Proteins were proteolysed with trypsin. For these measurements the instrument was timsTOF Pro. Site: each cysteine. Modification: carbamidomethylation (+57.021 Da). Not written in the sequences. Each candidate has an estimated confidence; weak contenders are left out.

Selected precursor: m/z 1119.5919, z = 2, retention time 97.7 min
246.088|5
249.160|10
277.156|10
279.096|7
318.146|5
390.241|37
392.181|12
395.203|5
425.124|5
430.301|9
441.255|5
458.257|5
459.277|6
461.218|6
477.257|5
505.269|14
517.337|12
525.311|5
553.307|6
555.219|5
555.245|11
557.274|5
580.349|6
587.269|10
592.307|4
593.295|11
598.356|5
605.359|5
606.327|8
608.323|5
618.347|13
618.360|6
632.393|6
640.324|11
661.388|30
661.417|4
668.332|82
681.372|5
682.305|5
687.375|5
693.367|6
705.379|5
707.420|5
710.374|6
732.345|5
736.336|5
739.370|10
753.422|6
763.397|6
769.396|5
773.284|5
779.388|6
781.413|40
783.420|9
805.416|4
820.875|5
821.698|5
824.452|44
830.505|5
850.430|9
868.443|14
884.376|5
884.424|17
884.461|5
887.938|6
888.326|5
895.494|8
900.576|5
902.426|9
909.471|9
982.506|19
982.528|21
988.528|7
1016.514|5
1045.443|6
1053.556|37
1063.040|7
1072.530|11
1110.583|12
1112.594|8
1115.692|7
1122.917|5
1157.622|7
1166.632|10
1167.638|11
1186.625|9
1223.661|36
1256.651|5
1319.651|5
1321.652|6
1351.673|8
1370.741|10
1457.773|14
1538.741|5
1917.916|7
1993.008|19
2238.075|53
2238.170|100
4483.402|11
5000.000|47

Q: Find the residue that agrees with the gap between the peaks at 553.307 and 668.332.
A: The distance between the peaks is 115.025, which fits the residue mass of aspartate (D), 115.027.

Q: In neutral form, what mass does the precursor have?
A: 2237.169 Da, the result of (m/z minus 1.00728) times 2.

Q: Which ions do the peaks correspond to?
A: {"2238.17": "p", "668.33": "b5", "824.45": "y8", "781.41": "b6", "1053.56": "y11", "390.24": "b3", "1223.66": "y13", "661.39": "y7", "982.53": "y10", "1457.77": "y15", "505.27": "internal-IYDI", "868.44": "b7", "392.18": "internal-IYD", "517.34": "y5", "1110.58": "p-H2O^2+", "1072.53": "b9", "1167.64": "y12 isotope", "555.25": "internal-YIYD", "277.16": "b2", "1166.63": "y12", "249.16": "a2", "1370.74": "y14", "430.30": "y4", "850.43": "b7-H2O", "895.49": "y9", "1063.04": "y20^2+", "279.10": "internal-YD", "753.42": "a6", "553.31": "b4", "763.40": "b6-H2O", "1256.65": "b11", "525.31": "a4"}

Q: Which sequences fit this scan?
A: LYIYDISFGLASAYGSSLLGK, 99%

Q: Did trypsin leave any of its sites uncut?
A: None present.

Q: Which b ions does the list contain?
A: b2, b3, b4, b5, b6, b7, b9 and b11.

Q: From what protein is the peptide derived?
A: PPPDE domain-containing protein (XAT740_LOCUS45295, A0A815Z291, Adineta ricciae), residues 9 to 29 (shared; other genes: 1).

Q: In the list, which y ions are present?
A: y4, y5, y7, y8, y9, y10, y11, y12, y13, y14, y15 and y20.